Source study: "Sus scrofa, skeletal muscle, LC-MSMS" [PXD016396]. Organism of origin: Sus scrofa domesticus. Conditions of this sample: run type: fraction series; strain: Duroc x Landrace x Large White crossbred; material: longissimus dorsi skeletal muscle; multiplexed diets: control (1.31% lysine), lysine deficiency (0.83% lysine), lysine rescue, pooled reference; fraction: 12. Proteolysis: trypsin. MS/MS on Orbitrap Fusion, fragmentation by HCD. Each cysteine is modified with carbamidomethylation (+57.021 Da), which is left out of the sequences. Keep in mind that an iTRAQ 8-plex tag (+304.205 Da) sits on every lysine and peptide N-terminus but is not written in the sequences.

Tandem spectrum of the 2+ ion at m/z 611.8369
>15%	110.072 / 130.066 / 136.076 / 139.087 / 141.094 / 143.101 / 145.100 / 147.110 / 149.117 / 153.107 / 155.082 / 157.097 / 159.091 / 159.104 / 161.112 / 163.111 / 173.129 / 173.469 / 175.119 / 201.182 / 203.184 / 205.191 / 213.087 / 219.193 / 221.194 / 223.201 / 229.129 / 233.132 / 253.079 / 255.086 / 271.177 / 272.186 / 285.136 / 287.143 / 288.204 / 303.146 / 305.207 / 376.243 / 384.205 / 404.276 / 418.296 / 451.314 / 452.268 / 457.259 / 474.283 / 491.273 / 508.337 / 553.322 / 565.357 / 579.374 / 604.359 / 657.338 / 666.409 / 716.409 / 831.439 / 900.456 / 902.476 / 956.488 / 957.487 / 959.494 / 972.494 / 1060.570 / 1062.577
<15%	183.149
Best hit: SDLEWLR (95%)
PTMs: only the fixed ones | Theoretical neutral mass: 1221.6660 Da | Matched intensity: 15% | Cleavages seen: 5 of 6 | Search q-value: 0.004
Fragment matches: y1 at 175.119; y5 at 716.409; immonium W at 159.091; y3 at 474.283; y6 at 831.439; y3-NH3 at 457.259; y2 at 288.204; y2-NH3 at 271.177